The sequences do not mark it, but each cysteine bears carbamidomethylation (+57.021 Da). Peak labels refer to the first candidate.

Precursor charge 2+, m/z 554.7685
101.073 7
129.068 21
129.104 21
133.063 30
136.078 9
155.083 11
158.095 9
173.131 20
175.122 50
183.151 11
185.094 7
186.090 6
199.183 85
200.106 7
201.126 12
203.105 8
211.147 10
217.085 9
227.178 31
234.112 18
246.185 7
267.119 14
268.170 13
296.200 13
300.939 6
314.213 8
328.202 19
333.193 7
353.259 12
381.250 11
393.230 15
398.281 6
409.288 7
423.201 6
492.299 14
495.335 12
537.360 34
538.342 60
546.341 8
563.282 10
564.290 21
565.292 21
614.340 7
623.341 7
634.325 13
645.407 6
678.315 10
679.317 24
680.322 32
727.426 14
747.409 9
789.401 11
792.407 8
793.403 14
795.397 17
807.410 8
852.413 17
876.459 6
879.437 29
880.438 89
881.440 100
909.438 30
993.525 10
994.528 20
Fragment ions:
m/z 101.073: a2
m/z 129.068: b2
m/z 158.095: y1-NH3
m/z 175.122: y1
m/z 200.106: b3
m/z 393.230: y3
m/z 492.299: y4
m/z 623.341: y5
m/z 795.397: y7
m/z 852.413: y8
m/z 909.438: y9
Possible identities:
- AGAGGN[Deamidated]GMVAFR (confidence 95%)
Intensity explained: 16%
Bond coverage: 8 of 11
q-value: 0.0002
Protein: GTPase Obg (obgE, A0A2R7ZZN9)
Protein positions: 14-25
Precursor neutral mass: 1107.522 Da

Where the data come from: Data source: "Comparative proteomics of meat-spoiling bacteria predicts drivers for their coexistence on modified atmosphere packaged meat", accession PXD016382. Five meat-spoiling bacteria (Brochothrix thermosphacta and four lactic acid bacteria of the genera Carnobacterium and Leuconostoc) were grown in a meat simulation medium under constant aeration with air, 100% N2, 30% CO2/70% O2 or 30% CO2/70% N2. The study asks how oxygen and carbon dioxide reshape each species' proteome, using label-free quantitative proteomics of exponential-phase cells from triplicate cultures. Conditions of this sample: material: bacterial cells; medium: meat simulation medium; time: exponential growth phase. Proteins were digested with trypsin. Mass spectrometer Q Exactive HF-X, fragmentation HCD.